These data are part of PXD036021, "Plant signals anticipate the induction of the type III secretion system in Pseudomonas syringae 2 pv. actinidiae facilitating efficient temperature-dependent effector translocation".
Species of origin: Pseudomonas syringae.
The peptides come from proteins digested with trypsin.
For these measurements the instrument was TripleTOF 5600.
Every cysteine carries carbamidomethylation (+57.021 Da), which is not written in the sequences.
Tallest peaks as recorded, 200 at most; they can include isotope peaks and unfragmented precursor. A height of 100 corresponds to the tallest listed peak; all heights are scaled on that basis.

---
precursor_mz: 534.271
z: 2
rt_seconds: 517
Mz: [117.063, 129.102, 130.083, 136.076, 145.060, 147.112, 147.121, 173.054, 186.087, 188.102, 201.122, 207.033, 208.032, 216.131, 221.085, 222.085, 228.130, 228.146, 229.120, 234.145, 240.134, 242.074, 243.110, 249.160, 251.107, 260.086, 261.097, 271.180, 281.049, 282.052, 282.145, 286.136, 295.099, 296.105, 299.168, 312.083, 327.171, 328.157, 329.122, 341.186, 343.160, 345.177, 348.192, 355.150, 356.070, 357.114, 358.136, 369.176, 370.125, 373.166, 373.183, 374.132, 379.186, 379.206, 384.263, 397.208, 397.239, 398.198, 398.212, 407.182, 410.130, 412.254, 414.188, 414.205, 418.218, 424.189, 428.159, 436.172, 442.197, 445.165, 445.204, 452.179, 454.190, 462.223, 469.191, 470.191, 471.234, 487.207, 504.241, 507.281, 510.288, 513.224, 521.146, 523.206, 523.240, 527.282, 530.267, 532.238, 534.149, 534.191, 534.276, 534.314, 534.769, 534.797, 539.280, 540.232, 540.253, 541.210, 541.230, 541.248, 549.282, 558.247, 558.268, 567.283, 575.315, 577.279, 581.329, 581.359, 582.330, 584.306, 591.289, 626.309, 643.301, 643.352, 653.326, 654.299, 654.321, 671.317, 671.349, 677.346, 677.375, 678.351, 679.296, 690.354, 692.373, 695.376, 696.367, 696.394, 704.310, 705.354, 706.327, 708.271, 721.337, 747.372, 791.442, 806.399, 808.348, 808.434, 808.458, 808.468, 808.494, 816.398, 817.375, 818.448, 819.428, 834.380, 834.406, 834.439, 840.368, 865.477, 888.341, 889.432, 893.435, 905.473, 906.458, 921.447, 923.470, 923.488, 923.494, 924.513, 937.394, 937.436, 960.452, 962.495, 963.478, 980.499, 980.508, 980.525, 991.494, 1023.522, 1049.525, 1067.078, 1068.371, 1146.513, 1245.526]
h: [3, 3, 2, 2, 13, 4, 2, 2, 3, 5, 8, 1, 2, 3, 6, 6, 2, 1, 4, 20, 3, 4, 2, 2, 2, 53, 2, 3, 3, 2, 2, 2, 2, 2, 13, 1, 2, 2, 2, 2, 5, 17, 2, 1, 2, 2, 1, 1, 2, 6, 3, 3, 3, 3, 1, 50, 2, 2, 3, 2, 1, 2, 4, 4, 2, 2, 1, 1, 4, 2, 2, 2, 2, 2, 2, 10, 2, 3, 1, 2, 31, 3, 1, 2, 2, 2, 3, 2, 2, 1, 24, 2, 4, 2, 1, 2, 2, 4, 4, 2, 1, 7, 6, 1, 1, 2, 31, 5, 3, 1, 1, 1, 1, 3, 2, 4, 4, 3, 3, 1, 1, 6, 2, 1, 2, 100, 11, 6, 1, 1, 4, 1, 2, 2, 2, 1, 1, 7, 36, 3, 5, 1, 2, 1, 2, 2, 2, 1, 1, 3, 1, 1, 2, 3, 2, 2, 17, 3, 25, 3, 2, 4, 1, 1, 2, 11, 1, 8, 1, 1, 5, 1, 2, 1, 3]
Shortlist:
1. SGDINAIYSK (0.99)
Modified residues: none
Formula: C46H74N12O17
Calculated monoisotopic mass: 1066.5295 Da
Fragment matches: 129.10 (y1-18) | 130.08 (y1-17) | 136.08 (imm Y) | 145.06 (b2) | 147.11 (y1) | 173.05 (int(GD)) | 186.09 (int(NA)) | 201.12 (int(DI-28)) | 216.13 (y2-18) | 229.12 (int(DI)) | 234.15 (y2) | 242.07 (b3-18) | 260.09 (b3) | 299.17 (int(INA)) | 343.16 (int(DIN)) | 345.18 (a4) | 348.19 (y6^2+) | 373.17 (b4) | 397.21 (y3) | 398.21 (y3 isotope) | 412.25 (int(INAI)) | 470.19 (b5-17) | 487.21 (b5) | 510.29 (y4) | 540.23 (b6-18) | 541.23 (b6-17) | 558.25 (b6) | 581.33 (y5) | 582.33 (y5 isotope) | 653.33 (b7-18) | 654.30 (b7-17) | 671.35 (b7) | 678.35 (y6-17) | 695.38 (y6) | 791.44 (y7-17) | 806.40 (a8) | 808.46 (y7) | 816.40 (b8-18) | 817.38 (b8-17) | 834.41 (b8) | 893.44 (a9) | 905.47 (y8-18) | 906.46 (y8-17) | 921.45 (b9) | 923.49 (y8) | 962.50 (y9-18) | 963.48 (y9-17) | 980.50 (y9)